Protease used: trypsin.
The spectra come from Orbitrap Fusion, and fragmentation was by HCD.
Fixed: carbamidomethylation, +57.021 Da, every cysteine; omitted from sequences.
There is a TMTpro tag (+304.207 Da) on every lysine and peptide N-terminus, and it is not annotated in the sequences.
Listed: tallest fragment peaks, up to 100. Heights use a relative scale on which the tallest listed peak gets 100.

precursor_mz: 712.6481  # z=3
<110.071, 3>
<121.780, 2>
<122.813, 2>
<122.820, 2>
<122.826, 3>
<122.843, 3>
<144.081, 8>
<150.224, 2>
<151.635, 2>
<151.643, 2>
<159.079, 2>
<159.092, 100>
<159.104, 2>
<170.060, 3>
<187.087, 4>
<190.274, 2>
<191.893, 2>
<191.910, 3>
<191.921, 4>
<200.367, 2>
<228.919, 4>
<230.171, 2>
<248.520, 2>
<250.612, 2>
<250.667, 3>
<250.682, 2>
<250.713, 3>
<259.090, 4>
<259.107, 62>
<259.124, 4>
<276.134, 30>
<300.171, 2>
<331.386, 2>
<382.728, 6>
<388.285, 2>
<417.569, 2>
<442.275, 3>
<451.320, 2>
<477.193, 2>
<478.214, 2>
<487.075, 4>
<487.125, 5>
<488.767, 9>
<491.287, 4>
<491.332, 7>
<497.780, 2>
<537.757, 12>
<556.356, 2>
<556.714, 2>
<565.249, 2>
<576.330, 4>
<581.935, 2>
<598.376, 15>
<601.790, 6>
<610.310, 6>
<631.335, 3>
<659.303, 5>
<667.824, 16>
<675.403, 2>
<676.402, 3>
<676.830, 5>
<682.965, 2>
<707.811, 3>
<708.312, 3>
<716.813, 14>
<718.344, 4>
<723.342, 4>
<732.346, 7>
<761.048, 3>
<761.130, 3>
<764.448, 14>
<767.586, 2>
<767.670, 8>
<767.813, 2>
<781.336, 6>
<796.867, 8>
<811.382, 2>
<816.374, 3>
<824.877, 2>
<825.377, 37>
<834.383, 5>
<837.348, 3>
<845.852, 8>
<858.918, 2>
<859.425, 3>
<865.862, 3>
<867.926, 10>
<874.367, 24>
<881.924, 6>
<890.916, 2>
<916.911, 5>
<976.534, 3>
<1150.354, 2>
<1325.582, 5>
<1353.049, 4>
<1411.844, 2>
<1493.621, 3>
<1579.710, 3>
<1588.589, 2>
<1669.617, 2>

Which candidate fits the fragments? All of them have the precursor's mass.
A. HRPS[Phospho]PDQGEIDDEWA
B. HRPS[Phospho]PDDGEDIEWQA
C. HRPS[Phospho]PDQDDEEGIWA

Answer: C (HRPS[Phospho]PDQDDEEGIWA).

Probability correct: 99%
Ion assignments: 110.071 [H immonium] | 159.092 [W immonium] | 259.090 [int(EE)] | 276.134 [y2] | 300.171 [int(IW)] | 382.728 [b4-H3PO4^2] | 442.275 [b1] | 488.767 [b6-H3PO4^2] | 537.757 [b6^2] | 598.376 [b2] | 601.790 [b7^2] | 610.310 [b8-H3PO4^2] | 659.303 [b8^2] | 667.824 [b9-H3PO4^2] | 707.811 [b9-H2O^2] | 708.312 [b9-H2O^2 iso1] | 716.813 [b9^2] | 732.346 [b10-H3PO4^2] | 764.448 [b4-H3PO4] | 781.336 [b10^2] | 796.867 [b11-H3PO4^2] | 825.377 [b12-H3PO4^2] | 837.348 [b11-NH3^2] | 845.852 [b11^2] | 865.862 [b12-NH3^2] | 874.367 [b12^2] | 881.924 [b13-H3PO4^2] | 976.534 [b6-H3PO4]